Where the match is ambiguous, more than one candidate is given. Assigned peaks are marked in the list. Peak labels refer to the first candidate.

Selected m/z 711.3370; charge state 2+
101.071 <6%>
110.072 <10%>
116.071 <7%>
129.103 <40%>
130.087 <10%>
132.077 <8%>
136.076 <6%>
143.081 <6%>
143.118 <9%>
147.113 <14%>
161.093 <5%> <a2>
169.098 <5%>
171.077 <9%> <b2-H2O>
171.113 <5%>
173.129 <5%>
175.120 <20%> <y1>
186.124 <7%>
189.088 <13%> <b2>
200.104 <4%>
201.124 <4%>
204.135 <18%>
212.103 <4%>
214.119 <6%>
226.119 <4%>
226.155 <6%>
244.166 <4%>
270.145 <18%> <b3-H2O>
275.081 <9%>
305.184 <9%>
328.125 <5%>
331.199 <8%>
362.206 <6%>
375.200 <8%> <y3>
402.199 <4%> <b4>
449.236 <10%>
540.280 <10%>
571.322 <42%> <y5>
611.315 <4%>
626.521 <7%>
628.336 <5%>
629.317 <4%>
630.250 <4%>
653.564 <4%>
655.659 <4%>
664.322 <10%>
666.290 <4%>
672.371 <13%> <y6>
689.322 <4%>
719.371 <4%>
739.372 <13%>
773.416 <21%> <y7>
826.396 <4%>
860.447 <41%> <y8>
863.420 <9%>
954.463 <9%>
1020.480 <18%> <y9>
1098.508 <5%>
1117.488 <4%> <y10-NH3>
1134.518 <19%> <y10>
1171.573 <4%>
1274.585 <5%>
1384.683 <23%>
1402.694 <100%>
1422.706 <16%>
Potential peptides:
- STVNC[Carbamidomethyl]STTPVAER (confidence 99%)
Theoretical neutral mass: 1420.6616 Da | Precursor error: -1.5 ppm | Matched intensity: 33% | Cleavages seen: 9 of 12 | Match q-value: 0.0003 | Protein: Nuclear pore complex protein Nup88 (NUP88, Q99567) | Organism: Homo sapiens | Order not fixed by the main ion series: S1-T2, P9-V10, A11-E12

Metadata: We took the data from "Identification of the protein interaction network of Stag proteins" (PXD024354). Taxonomy: Homo sapiens. The study maps chromatin-bound STAG1 (SA1) interaction partners in HCT116 cells with and without acute auxin-induced RAD21 (cohesin) degradation. SA1 immunoprecipitations from untreated, auxin-treated, control siRNA and SA1 siRNA cells, plus IgG mock pulldowns, were compared by label-free quantification in three biological replicates. Sample details: strain: HCT116 RAD21-mAID-mClover OsTIR1; material: chromatin-bound protein immunoprecipitate. Protein cleavage by trypsin. Analysis was carried out on Q Exactive. Note that fragments of known charge are reported as if singly charged.